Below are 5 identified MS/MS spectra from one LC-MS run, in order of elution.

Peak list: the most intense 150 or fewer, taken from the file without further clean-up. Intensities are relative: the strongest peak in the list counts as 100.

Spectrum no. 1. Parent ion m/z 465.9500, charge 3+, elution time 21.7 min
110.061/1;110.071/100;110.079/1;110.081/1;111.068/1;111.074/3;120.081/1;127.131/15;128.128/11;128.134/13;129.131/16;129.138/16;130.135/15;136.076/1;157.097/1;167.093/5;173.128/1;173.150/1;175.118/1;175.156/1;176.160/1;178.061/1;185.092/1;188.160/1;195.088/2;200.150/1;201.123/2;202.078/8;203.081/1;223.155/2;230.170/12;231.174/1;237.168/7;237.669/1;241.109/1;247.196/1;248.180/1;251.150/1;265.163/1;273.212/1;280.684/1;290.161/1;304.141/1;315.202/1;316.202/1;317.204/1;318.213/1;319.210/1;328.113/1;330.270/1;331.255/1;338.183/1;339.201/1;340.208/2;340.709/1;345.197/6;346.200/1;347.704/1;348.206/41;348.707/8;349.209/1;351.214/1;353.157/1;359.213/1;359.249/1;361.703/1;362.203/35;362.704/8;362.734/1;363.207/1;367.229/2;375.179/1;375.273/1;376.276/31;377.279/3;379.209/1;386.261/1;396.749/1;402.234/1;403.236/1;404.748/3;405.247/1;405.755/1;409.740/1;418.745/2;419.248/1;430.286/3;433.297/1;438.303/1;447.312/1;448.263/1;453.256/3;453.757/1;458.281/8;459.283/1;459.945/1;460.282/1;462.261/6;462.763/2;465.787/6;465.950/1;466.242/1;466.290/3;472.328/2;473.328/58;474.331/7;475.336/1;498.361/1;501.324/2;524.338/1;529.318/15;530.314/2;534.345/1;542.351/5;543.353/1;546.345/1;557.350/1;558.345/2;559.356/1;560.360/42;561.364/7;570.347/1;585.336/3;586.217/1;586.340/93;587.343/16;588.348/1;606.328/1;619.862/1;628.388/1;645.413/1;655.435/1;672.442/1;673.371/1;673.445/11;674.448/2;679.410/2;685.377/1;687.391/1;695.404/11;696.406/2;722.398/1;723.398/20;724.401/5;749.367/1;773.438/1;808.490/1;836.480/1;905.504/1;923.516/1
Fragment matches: y(1) = 376.276 | y(2) = 473.328 | y(2)^2 = 237.168 | y(3) = 560.360 | y(3)^2 = 280.684 | y(4) = 673.445 | b(1) = 345.197 | b(2) = 458.281 | b(3) = 529.318 | b(4) = 586.340 | b(5) = 723.398 | b(5)^2 = 362.203 | b(6) = 836.480 | b(6)^2 = 418.745 | b(7) = 923.516 | b(7)^2 = 462.261 | y(1)-17 = 359.249 | y(3)-18 = 542.351 | y(4)-18 = 655.435 | y(5)-18^2 = 396.749 | b(6)-18^2 = 409.740 | b(7)-18 = 905.504 | b(7)-18^2 = 453.256 | a(2) = 430.286 | a(3) = 501.324 | a(4) = 558.345 | a(5) = 695.404 | a(6) = 808.490 | prec-18^3 = 459.945 | prec^3 = 465.950 | int SP-28 = 157.097 | int GH-28 = 167.093 | int IS-28 = 173.128 | int SP = 185.092 | int GH = 195.088 | int IS = 201.123 | int HI-28 = 223.155 | int HI = 251.150 | int HIS = 338.183 | int LAGH = 379.209 | imm(H) = 110.071 | tag ion = 230.170 | reporter ion = 127.131 | reporter ion = 128.128 | reporter ion = 128.134 | reporter ion = 129.131 | reporter ion = 129.138 | reporter ion = 130.135 | tag ion 13C = 231.174 | y(2)^2 13C = 237.669 | b(1) 13C = 346.200 | b(5)^2 13C = 362.704 | b(5)^2 13C2 = 363.207 | y(1) 13C = 377.279 | b(6)^2 13C = 419.248 | b(7)-18^2 13C = 453.757 | b(2) 13C = 459.283 | prec-18^3 13C = 460.282 | b(7)^2 13C = 462.763 | y(2) 13C = 474.331 | y(2) 13C2 = 475.336 | y(3)-18 13C = 543.353 | y(3) 13C = 561.364 | b(4) 13C = 587.343 | b(4) 13C2 = 588.348 | y(4) 13C = 674.448 | a(5) 13C = 696.406 | b(5) 13C = 724.401
Match: (+229.16)-DLAGHISPK(+229.16) [0.99]
Matched intensity: 83%

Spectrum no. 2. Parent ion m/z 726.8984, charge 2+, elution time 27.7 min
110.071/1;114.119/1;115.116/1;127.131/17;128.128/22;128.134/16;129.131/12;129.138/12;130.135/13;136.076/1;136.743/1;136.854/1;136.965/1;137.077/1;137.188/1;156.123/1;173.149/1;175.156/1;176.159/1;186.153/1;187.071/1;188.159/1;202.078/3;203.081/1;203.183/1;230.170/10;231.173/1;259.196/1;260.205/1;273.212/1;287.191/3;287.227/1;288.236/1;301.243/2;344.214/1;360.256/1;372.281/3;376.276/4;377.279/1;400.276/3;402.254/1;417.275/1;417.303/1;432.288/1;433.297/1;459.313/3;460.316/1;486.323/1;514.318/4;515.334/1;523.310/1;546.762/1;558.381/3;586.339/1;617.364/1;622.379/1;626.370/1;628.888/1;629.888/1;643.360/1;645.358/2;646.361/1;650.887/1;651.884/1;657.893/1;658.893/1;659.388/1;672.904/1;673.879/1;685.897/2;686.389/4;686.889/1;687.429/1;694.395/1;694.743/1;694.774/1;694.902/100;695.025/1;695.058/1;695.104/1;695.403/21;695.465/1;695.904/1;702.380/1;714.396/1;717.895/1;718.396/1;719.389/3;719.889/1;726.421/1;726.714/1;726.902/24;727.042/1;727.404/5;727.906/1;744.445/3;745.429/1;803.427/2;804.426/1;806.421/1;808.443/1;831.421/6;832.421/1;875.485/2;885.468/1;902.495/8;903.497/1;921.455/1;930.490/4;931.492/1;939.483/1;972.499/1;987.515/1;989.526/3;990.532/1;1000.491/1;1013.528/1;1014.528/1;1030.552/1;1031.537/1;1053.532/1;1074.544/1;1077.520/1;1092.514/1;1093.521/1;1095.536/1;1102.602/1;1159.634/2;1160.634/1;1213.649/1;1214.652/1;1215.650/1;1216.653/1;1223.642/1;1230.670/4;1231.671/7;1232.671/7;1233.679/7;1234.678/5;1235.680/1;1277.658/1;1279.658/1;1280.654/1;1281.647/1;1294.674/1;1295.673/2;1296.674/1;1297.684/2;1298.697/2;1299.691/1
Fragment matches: y(1) = 376.276 | y(2) = 523.310 | y(3) = 622.379 | y(5) = 808.443 | y(6) = 939.483 | y(7) = 1053.532 | b(1) = 287.191 | b(2) = 400.276 | b(3) = 514.318 | b(4) = 645.358 | b(5) = 702.380 | b(6) = 831.421 | b(7) = 930.490 | b(8) = 1077.520 | y(2)-64 = 459.313 | y(3)-64 = 558.381 | y(5)-64 = 744.445 | y(6)-64 = 875.485 | y(7)-64 = 989.526 | b(8)-64 = 1013.528 | a(1) = 259.196 | a(2) = 372.281 | a(3) = 486.323 | a(4) = 617.364 | a(6) = 803.427 | a(7) = 902.495 | prec-64^2 = 694.902 | prec-18^2 = 717.895 | prec^2 = 726.902 | tag ion = 230.170 | reporter ion = 127.131 | reporter ion = 128.128 | reporter ion = 128.134 | reporter ion = 129.131 | reporter ion = 129.138 | reporter ion = 130.135 | tag ion 13C = 231.173 | y(1) 13C = 377.279 | y(2)-64 13C = 460.316 | b(4) 13C = 646.361 | prec-18^2 13C = 718.396 | prec^2 13C = 727.404 | prec^2 13C2 = 727.906 | a(6) 13C = 804.426 | b(6) 13C = 832.421 | a(7) 13C = 903.497 | b(7) 13C = 931.492 | y(7)-64 13C = 990.532 | b(8)-64 13C = 1014.528
Match: (+229.16)-GLNMGEVM(+15.99)K(+229.16) [0.90]
Matched intensity: 71%

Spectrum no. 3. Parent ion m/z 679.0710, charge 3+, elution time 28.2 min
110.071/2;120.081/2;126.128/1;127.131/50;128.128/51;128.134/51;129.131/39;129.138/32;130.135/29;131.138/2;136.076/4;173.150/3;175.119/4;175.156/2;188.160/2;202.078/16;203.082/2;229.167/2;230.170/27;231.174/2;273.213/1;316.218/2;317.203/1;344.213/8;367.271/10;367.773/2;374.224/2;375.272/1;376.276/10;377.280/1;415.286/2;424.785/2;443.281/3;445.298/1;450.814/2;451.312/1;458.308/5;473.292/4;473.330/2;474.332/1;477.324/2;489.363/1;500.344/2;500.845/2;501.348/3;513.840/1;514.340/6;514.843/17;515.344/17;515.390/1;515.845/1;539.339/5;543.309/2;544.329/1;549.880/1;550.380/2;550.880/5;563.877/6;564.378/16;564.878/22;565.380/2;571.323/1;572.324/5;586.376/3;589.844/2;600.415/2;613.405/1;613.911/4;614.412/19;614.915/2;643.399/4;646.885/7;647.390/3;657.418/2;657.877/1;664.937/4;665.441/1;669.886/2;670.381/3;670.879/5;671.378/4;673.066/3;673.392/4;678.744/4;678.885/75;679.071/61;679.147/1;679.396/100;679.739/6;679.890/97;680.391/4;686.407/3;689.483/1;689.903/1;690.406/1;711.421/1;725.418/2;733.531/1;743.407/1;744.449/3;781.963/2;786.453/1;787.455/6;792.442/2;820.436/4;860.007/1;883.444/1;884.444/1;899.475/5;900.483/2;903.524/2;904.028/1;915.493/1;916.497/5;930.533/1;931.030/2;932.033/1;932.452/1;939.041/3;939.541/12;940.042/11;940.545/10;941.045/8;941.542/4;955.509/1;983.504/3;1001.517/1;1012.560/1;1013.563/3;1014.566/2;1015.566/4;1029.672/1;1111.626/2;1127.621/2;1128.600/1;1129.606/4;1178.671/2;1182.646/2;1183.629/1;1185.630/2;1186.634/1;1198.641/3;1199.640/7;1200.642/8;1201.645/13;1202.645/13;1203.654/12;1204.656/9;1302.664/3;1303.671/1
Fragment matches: y(1) = 376.276 | y(2) = 733.531 | y(2)^2 = 367.271 | y(3)^2 = 424.785 | y(6) = 1178.671 | y(6)^2 = 589.844 | y(8)^2 = 689.903 | y(9)^2 = 725.418 | y(10)^2 = 781.963 | y(12)^2 = 860.007 | b(1) = 317.203 | b(2) = 374.224 | b(3) = 473.292 | b(4) = 586.376 | b(5) = 657.418 | b(6) = 744.449 | b(11) = 1302.664 | a(3) = 445.298 | prec-18^3 = 673.066 | prec-17^3 = 673.392 | prec^3 = 679.071 | tag ion = 230.170 | reporter ion = 126.128 | reporter ion = 127.131 | reporter ion = 128.128 | reporter ion = 128.134 | reporter ion = 129.131 | reporter ion = 129.138 | reporter ion = 130.135 | reporter ion = 131.138 | tag ion 13C = 231.174 | y(2)^2 13C = 367.773 | y(1) 13C = 377.280 | y(8)^2 13C = 690.406 | b(11) 13C = 1303.671
Match: (+229.16)-SGVIASISNEDK(+229.16)K(+229.16) [0.90]
Matched intensity: 36%

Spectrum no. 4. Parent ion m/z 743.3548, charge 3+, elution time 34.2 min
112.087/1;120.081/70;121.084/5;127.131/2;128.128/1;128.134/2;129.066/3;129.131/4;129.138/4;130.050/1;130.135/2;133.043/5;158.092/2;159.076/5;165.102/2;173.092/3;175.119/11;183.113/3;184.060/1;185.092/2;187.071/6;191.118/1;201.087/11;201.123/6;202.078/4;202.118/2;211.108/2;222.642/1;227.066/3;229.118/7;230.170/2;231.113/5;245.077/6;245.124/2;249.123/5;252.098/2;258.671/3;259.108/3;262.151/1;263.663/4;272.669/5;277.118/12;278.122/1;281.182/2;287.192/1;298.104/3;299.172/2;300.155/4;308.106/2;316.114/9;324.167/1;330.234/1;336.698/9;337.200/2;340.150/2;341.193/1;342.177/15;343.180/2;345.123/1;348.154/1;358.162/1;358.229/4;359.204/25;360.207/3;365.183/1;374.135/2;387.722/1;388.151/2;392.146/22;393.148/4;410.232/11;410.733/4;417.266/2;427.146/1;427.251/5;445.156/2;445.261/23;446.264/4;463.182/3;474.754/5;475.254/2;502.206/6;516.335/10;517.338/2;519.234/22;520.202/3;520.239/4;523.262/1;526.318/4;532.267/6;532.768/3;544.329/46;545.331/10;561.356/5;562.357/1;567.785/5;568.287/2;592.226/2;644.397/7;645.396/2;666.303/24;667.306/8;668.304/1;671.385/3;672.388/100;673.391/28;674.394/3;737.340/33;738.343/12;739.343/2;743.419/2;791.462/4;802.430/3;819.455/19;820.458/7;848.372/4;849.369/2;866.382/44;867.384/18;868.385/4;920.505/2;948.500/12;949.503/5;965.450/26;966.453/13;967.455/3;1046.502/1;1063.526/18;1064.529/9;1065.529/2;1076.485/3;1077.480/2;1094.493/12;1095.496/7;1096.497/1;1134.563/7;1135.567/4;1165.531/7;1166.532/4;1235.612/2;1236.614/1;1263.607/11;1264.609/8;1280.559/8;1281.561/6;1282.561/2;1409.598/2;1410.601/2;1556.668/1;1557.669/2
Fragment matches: y(1) = 175.119 | y(2) = 262.151 | y(3) = 359.204 | y(4) = 519.234 | y(5) = 666.303 | y(6) = 737.340 | y(7) = 866.382 | y(8) = 965.450 | y(9) = 1094.493 | y(10) = 1165.531 | y(11) = 1280.559 | y(12) = 1409.598 | y(13) = 1556.668 | b(1) = 287.192 | b(2) = 358.229 | b(3) = 445.261 | b(4) = 544.329 | b(5) = 672.388 | b(6) = 819.455 | b(7) = 948.500 | b(8) = 1063.526 | b(9) = 1134.563 | b(10) = 1263.607 | y(1)-17 = 158.092 | y(2)-17 = 245.124 | y(3)-18 = 341.193 | y(3)-17 = 342.177 | y(4)-17 = 502.206 | y(7)-18 = 848.372 | y(9)-18 = 1076.485 | b(3)-18 = 427.251 | b(4)-18 = 526.318 | b(6)-17 = 802.430 | b(8)-17 = 1046.502 | a(2) = 330.234 | a(3) = 417.266 | a(4) = 516.335 | a(5) = 644.397 | a(6) = 791.462 | a(7) = 920.505 | a(10) = 1235.612 | int AS = 159.076 | int AE-28 = 173.092 | int PS = 185.092 | int DA = 187.071 | int AE = 201.087 | int EV-28 = 201.123 | int EV-18 = 211.108 | int ED-18 = 227.066 | int EV = 229.118 | int ED = 245.077 | int FE-28 = 249.123 | int FE-18 = 259.108 | int FE = 277.118 | int EDA-18 = 298.104 | int AEV = 300.155 | int FC(+57.02) = 308.106 | int EDA = 316.114 | int EVE-18 = 340.150 | int C(+57.02)PS = 345.123 | int EAF = 348.154 | int EVE = 358.162 | int FED-18 = 374.135 | int FED = 392.146 | int EDAE = 445.156 | int FEDA = 463.182 | int QFED = 520.202 | imm(R-17) = 112.087 | imm(F) = 120.081 | imm(C(cam)) = 133.043 | tag ion = 230.170 | reporter ion = 127.131 | reporter ion = 128.128 | reporter ion = 128.134 | reporter ion = 129.131 | reporter ion = 129.138 | reporter ion = 130.135 | imm(F) 13C = 121.084 | int FE 13C = 278.122 | y(3)-17 13C = 343.180 | y(3) 13C = 360.207 | int FED 13C = 393.148 | b(3) 13C = 446.264 | a(4) 13C = 517.338 | y(4) 13C = 520.239 | b(4) 13C = 545.331 | a(5) 13C = 645.396 | y(5) 13C = 667.306 | y(5) 13C2 = 668.304 | b(5) 13C = 673.391 | b(5) 13C2 = 674.394 | y(6) 13C = 738.343 | y(6) 13C2 = 739.343 | b(6) 13C = 820.458 | y(7)-18 13C = 849.369 | y(7) 13C = 867.384 | y(7) 13C2 = 868.385 | b(7) 13C = 949.503 | y(8) 13C = 966.453 | y(8) 13C2 = 967.455 | b(8) 13C = 1064.529 | b(8) 13C2 = 1065.529 | y(9)-18 13C = 1077.480 | y(9) 13C = 1095.496 | y(9) 13C2 = 1096.497 | b(9) 13C = 1135.567 | y(10) 13C = 1166.532 | a(10) 13C = 1236.614 | b(10) 13C = 1264.609 | y(11) 13C = 1281.561 | y(11) 13C2 = 1282.561 | y(12) 13C = 1410.601 | y(13) 13C = 1557.669
Match: (+229.16)-GASVQFEDAEVEAFC(+57.02)PSR [0.99]
Matched intensity: 90%

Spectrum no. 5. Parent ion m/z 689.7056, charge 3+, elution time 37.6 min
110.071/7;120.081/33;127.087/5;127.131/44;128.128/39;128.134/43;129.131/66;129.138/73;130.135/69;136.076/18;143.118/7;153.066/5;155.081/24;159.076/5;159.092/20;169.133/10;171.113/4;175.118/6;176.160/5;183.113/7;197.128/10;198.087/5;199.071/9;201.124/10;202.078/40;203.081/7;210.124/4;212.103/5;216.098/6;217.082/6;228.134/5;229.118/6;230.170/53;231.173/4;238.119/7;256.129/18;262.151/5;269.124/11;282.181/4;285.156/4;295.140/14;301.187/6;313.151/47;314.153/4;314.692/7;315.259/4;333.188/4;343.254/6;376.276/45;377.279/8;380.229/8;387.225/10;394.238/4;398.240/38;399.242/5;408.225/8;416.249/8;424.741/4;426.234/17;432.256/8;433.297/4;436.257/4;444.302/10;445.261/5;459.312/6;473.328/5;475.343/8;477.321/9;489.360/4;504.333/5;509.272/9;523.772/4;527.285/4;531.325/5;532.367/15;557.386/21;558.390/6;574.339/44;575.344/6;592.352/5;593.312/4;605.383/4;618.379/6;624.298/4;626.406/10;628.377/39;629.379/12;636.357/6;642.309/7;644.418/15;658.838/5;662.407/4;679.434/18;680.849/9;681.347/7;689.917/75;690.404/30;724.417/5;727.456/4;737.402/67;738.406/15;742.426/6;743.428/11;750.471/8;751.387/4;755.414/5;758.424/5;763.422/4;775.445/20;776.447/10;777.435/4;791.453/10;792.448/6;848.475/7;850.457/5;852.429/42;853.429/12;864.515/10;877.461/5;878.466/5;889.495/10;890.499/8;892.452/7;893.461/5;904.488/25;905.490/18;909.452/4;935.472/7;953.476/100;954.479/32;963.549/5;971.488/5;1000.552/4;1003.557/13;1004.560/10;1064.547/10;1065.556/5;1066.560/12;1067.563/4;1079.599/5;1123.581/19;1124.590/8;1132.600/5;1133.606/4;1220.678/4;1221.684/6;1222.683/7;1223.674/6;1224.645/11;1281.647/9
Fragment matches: y(1) = 175.118 | y(2) = 262.151 | y(3) = 333.188 | y(4) = 432.256 | y(5) = 531.325 | y(6) = 628.377 | y(6)^2 = 314.692 | y(7) = 775.445 | y(8) = 904.488 | y(9) = 1003.557 | y(10) = 1132.600 | b(2) = 444.302 | b(3) = 557.386 | b(4) = 644.418 | b(5) = 791.453 | b(6) = 848.475 | b(8) = 1064.547 | y(7)-17 = 758.424 | b(4)-18 = 626.406 | b(5)-64 = 727.456 | b(8)-64 = 1000.552 | imm(F) = 120.081 | tag ion = 230.170 | reporter ion = 127.131 | reporter ion = 128.128 | reporter ion = 128.134 | reporter ion = 129.131 | reporter ion = 129.138 | reporter ion = 130.135 | tag ion 13C = 231.173 | b(3) 13C = 558.390 | y(6) 13C = 629.379 | y(7) 13C = 776.447 | y(8) 13C = 905.490 | y(9) 13C = 1004.560 | b(8) 13C = 1065.556 | y(10) 13C = 1133.606
Match: (+229.16)-TLLSM(+15.99)GSEVEFPVVASR [0.99]
Matched intensity: 36%

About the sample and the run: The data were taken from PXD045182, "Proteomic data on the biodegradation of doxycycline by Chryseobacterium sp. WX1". Sample source (organism): Chryseobacterium sp. P567. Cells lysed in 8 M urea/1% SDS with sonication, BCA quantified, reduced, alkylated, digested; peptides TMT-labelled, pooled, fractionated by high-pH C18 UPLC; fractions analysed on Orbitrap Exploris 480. Sample conditions: strain: WX1; material: cells; time: 24 h; medium: doxycycline degradation medium. Digestion: trypsin. The mass spectrometer used was Orbitrap Exploris 480, with HCD as the fragmentation method.